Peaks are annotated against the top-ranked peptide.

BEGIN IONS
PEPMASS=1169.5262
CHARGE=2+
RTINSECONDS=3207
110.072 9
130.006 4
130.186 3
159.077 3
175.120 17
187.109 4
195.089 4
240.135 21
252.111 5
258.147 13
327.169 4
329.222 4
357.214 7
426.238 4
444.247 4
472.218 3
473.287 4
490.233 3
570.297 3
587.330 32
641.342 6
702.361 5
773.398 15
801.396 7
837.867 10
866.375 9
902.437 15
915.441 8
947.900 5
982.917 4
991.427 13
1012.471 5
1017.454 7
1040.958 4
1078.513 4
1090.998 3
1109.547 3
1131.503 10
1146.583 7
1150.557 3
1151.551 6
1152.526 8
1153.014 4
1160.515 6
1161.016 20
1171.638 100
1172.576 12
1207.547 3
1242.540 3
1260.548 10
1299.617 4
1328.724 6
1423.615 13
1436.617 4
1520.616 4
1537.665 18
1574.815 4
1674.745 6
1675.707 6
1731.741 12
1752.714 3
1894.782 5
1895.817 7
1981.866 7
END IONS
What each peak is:
175.120: y1 +R
473.287: y4 +GQI
587.330: y5 +N
702.361: y6 +D
773.398: y7 +A
902.437: y8 +E
1017.454: y9 +D
1131.503: y10 +N
1260.548: y11 +E
1423.615: y12 +Y
1537.665: y13 +N
1674.745: y14 +H
837.867: y14++
1731.741: y15 +G
866.375: y15++
1894.782: y16 +Y
947.900: y16++
1981.866: y17 +S
991.427: y17++
1040.958: y18++ +V
159.077: b2 +AS
258.147: b3 +V
357.214: b4 +V
444.247: b5 +S
801.396: b8 +YGH
915.441: b9 +N
1078.513: b10 +Y
1207.547: b11 +E
1436.617: b13 +ND
570.297: y5-NH3
1242.540: y11-H2O
1520.616: y13-NH3
982.917: y17-NH3++
240.135: b3-H2O
426.238: b5-H2O
329.222: a4
1160.515: p-H2O++
1161.016: p-NH3++
187.109: internal SV
195.089: internal GH
252.111: internal HN
110.072: Imm-H
Matches:
  ASVVSYGHNYENDEADNGQIR (near certain)
Precursor mass error: +5.2 ppm | Explained intensity: 64% | Source protein: Multiple drug resistance-associated protein-like transporter 1 (MLT1, Q5A762) | Location: 972-992 | Species: Candida albicans | Residues the ladder does not order: A1-S2, G18-I20

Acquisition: organism=Candida albicans. Sample conditions: material: isolated mitochondria; extract: FASP trypsin digest. Protein cleavage by trypsin. Fragmentation by HCD; spectra measured on LTQ Orbitrap Elite.